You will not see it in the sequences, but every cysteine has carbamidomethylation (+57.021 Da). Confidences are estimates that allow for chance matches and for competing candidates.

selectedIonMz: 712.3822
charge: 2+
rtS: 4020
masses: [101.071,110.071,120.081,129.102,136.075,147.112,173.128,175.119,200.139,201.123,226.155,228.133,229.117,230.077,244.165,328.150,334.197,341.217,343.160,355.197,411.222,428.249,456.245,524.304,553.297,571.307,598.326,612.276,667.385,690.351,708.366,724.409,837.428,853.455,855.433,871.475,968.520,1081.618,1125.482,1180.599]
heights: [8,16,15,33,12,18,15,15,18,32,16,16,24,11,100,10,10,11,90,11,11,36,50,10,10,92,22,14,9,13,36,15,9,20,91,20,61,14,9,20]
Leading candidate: LDNLIFHPTEPK [firm, 99%]
Calculated monoisotopic mass: 1422.7507 Da; Mass error: -0.6 ppm; Bond coverage: 8 of 11; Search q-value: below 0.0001; From protein: Acyl-CoA dehydrogenase family member 11 (AXG93_1543s1150, A0A176VXF5)
Fragment annotation: 244.17 -> y2, 571.31 -> y5, 855.43 -> y7, 343.16 -> b3, 968.52 -> y8, 456.25 -> b4, 708.37 -> y6, 428.25 -> a4, 129.10 -> y1-H2O, 201.12 -> a2, 229.12 -> b2, 598.33 -> y10²⁺, 1180.60 -> b10, 853.46 -> b7, 200.14 -> int NL-CO, 147.11 -> y1, 110.07 -> Imm-H, 226.16 -> y2-H2O, 228.13 -> int NL, 120.08 -> Imm-F, 690.35 -> y6-H2O, 355.20 -> y3-H2O, 230.08 -> int DN, 341.22 -> int NLI, 328.15 -> int PTE, 553.30 -> y5-H2O, 837.43 -> y7-H2O

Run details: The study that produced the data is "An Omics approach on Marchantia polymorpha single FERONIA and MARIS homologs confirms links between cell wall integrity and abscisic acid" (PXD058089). Taxon: Marchantia polymorpha. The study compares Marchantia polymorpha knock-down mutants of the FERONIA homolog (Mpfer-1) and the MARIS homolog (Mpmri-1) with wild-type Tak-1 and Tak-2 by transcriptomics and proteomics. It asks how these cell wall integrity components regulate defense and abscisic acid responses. Enzyme used for proteolysis: trypsin. Peptides were fragmented with HCD and the spectra were recorded on Q Exactive Plus.